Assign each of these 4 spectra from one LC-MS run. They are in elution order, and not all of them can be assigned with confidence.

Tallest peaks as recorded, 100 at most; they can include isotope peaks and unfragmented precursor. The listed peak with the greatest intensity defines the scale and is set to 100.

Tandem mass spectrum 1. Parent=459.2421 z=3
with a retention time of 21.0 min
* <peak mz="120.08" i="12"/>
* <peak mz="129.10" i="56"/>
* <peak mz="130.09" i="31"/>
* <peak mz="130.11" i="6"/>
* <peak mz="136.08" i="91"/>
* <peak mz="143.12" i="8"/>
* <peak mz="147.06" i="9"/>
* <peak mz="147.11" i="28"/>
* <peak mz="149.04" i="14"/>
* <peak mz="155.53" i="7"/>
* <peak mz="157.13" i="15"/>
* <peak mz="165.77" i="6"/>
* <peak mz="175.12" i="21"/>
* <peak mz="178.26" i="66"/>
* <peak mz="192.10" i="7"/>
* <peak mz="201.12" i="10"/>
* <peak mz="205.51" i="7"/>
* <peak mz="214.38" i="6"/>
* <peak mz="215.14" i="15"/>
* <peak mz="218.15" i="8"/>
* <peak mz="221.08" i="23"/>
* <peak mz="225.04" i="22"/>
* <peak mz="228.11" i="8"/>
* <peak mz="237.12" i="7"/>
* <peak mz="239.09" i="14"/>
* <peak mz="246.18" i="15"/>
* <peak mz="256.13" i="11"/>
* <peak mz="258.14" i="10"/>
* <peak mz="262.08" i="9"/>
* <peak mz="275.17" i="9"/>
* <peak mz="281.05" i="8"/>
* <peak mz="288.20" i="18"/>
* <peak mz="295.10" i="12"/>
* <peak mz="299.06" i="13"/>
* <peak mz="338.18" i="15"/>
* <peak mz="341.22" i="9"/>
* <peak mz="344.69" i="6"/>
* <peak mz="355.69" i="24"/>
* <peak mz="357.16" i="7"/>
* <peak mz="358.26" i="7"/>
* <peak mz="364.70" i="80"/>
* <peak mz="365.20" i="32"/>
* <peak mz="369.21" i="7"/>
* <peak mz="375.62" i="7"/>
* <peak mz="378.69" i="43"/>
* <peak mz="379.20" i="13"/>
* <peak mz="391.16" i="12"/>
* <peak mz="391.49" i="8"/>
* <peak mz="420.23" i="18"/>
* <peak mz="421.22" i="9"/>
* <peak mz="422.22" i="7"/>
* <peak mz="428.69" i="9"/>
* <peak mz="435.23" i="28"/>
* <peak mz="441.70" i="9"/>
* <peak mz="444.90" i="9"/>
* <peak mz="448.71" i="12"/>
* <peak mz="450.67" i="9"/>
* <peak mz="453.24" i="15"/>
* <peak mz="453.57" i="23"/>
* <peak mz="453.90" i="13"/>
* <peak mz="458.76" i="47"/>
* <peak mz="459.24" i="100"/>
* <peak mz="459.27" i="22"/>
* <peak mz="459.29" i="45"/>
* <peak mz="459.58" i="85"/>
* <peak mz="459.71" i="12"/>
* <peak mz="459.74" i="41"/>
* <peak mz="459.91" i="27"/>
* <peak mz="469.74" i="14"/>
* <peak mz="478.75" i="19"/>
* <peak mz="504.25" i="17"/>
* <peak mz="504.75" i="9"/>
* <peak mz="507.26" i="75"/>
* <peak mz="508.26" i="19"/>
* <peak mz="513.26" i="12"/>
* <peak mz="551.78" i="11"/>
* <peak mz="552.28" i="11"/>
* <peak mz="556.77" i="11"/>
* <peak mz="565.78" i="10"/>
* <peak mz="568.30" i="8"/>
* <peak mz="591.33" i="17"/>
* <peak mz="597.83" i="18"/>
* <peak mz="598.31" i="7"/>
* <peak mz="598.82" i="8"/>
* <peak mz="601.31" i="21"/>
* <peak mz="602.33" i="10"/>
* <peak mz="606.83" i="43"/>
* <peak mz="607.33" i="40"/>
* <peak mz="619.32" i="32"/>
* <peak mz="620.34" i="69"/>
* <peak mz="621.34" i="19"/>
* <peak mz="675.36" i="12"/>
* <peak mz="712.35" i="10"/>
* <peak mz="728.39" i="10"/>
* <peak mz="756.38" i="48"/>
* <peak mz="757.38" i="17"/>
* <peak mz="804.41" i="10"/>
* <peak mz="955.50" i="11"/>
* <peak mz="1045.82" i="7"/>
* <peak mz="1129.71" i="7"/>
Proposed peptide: YTRPTHLSC(pam)VK
Probability: 0.90
Also possible: none in contention
Calculated monoisotopic mass: 1374.7078 Da | Protein match: Microtubule-associated protein (MAP2, A0A8I5R684) | Protein positions: 1575-1585
Ions assigned: 459.24 prec+++, 136.08 imm Y, 459.58 prec+++ isotope, 507.26 y4+, 620.34 y5+, 129.10 y1-H2O+, 756.38 b6+, 378.69 b6++, 606.83 y10++, 607.33 y10++ isotope, 619.32 b5+, 130.09 y1-NH3+, 435.23 b7++, 147.11 y1+, 459.91 prec+++ 2nd isotope, 453.57 prec-NH3+++, 601.31 b5-H2O+, 478.75 b8++, 621.34 y5+ isotope, 508.26 y4+ isotope, 420.23 y3+, 597.83 y10-H2O++, 591.33 a5+, 757.38 b6+ isotope, 246.18 y2+, 453.24 prec-H2O+++, 338.18 internal HLS, 469.74 b8-H2O++, 453.90 prec-NH3+++ isotope, 379.20 b6++ isotope, 955.50 y8+, 556.77 b9-H2O++, 565.78 b9++, 602.33 y5-H2O+, 201.12 internal LS, 728.39 a6+, 421.22 b3+, 262.08 internal SC(pam), 237.12 a2+, 598.31 y10-NH3++, 130.11 y1-H2O+ isotope

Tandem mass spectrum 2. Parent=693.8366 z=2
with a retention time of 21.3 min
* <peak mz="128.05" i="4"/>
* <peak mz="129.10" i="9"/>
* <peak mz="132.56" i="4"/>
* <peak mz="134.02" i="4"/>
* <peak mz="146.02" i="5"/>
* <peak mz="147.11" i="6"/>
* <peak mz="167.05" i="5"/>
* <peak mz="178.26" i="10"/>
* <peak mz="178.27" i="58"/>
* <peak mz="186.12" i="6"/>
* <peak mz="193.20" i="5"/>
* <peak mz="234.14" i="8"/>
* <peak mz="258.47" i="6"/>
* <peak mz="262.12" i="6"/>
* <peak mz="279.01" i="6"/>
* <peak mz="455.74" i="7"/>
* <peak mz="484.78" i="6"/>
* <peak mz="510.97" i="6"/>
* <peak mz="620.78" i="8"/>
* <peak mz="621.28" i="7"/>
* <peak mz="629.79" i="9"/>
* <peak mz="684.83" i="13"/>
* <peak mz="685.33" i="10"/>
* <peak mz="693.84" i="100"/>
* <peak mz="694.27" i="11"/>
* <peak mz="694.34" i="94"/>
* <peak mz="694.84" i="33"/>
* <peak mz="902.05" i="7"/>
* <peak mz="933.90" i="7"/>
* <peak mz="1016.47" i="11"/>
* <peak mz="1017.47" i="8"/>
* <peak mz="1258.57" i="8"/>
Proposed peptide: unassigned

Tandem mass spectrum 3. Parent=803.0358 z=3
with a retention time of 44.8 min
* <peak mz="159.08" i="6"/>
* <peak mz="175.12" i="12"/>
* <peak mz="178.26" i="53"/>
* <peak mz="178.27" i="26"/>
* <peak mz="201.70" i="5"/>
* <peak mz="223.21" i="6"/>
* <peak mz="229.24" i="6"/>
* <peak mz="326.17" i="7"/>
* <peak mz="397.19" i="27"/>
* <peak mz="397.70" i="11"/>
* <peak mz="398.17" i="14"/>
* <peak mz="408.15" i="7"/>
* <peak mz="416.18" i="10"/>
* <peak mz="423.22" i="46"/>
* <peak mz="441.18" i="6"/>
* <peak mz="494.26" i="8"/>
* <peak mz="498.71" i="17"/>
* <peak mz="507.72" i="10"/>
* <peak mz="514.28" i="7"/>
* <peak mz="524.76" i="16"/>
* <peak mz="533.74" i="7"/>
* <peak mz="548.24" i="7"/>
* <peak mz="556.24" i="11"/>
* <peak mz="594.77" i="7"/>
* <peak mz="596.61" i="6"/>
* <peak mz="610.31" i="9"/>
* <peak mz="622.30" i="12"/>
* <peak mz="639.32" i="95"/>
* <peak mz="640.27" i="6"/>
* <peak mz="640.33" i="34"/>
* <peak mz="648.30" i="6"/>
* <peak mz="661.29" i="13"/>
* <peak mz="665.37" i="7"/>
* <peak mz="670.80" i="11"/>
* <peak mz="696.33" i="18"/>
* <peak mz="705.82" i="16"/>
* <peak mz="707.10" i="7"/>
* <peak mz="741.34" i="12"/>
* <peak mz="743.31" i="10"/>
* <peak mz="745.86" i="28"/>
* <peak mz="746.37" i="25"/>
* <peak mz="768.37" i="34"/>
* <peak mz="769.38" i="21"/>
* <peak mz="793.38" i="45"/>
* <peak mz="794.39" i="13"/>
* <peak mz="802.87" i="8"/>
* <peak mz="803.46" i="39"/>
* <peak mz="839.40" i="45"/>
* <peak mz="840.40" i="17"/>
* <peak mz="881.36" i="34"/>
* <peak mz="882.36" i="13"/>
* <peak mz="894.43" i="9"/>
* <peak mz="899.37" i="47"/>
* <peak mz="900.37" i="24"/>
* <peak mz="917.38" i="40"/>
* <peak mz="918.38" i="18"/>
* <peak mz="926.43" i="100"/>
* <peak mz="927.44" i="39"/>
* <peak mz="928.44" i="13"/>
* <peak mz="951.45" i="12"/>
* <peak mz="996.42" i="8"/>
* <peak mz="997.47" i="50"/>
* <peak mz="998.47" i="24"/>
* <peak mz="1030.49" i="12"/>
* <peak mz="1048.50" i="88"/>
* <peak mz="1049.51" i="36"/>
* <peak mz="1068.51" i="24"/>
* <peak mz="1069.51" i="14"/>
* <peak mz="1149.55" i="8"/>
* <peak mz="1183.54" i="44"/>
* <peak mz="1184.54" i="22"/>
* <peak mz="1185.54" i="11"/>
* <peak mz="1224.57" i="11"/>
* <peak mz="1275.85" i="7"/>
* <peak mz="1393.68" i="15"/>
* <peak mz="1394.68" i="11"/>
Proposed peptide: TAAC(pam)HTSSSPPIDAASAEPYGFR
Probability: 0.65
Also possible: none in contention
Ions assigned: 926.43 y8+, 639.32 y5+, 997.47 y9+, 899.37 b9-H2O+, 423.22 internal PPID, 839.40 y7+, 1183.54 y11+, 917.38 b9+, 927.44 y8+ isotope, 768.37 y6+, 640.33 y5+ isotope, 745.86 y14++, 746.37 y14++ isotope, 998.47 y9+ isotope, 1068.51 y10+, 900.37 b9-H2O+ isotope, 1184.54 y11+ isotope, 918.38 b9+ isotope, 498.71 b10-H2O++, 840.40 y7+ isotope, 705.82 b14++, 1393.68 y13+, 1069.51 y10+ isotope, 661.29 b13-H2O++, 928.44 y8+ 2nd isotope, 741.34 b15++, 175.12 y1+, 622.30 y5-NH3+, 1394.68 y13+ isotope, 1185.54 y11+ 2nd isotope, 556.24 b11++, 1224.57 b12+, 507.72 b10++, 743.31 b7+, 996.42 b10-H2O+, 494.26 internal PPIDA, 326.17 internal PID, 159.08 internal AS

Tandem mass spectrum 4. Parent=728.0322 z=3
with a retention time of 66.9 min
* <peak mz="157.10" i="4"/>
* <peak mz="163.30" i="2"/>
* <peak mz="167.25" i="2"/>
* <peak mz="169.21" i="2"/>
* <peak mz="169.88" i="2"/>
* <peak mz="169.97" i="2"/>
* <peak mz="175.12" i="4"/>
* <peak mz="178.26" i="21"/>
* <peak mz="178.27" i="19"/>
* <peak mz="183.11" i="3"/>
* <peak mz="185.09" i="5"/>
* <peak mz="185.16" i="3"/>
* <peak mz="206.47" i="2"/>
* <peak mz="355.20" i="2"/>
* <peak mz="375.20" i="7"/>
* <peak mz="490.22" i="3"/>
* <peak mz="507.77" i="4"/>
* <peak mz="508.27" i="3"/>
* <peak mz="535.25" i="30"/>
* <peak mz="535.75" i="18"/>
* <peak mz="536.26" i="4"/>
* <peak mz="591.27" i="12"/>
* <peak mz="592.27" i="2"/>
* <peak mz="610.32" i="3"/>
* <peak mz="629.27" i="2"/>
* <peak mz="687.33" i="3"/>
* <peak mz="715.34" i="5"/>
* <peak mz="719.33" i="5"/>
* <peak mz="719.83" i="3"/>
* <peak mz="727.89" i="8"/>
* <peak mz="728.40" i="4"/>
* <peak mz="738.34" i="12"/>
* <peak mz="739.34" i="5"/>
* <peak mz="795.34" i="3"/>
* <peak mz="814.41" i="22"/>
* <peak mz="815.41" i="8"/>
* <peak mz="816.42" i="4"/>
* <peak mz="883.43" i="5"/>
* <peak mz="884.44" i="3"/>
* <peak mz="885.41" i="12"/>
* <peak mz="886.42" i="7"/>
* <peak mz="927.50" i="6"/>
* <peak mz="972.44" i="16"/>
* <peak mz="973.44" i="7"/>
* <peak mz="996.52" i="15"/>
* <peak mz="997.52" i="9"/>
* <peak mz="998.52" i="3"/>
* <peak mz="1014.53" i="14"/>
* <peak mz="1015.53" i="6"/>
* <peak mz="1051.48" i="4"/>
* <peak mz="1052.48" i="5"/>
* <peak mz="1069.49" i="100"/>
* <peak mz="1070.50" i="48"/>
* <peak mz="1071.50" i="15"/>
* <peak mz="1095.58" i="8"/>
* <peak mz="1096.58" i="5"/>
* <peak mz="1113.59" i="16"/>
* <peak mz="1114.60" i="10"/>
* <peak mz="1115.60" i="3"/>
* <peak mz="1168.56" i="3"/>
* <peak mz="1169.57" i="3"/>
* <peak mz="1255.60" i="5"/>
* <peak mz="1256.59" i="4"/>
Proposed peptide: KPVTD(me)C(cam)VISVPSFFTDAER
Probability: 0.70
Also possible: K(me)PVTDC(cam)VISVPSFFTDAER, probability 0.15
Localization is not certain.
Protein match: Heat shock protein 105 kDa (HSPH1, A0A096MWZ0) | Protein positions: 262-280
Ions assigned (best match): 1069.49 y9+, 1070.50 y9+ isotope, 535.25 y9++, 814.41 b7+, 535.75 y9++ isotope, 1113.59 b10+, 972.44 y8+, 996.52 b9-H2O+, 1071.50 y9+ 2nd isotope, 1014.53 b9+, 885.41 y7+, 591.27 y5+, 738.34 y6+, 1114.60 b10+ isotope, 997.52 b9-H2O+ isotope, 1095.58 b10-H2O+, 815.41 b7+ isotope, 375.20 y3+, 973.44 y8+ isotope, 886.42 y7+ isotope, 927.50 b8+, 1015.53 b9+ isotope, 715.34 b6+, 739.34 y6+ isotope, 185.09 internal PS, 1052.48 y9-H2O+ isotope, 1255.60 y11+, 507.77 b9++, 1051.48 y9-H2O+, 1256.59 y11+ isotope, 536.26 y9++ 2nd isotope, 157.10 internal PS-CO, 175.12 y1+, 816.42 b7+ 2nd isotope, 998.52 b9-H2O+ 2nd isotope, 1115.60 b10+ 2nd isotope, 1169.57 y10+ isotope, 508.27 b9++ isotope, 490.22 y4+, 1168.56 y10+, 592.27 y5+ isotope

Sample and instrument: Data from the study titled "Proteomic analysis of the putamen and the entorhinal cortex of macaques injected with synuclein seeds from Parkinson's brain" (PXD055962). Protease used: trypsin. MS/MS on Orbitrap Fusion Lumos, fragmentation by HCD.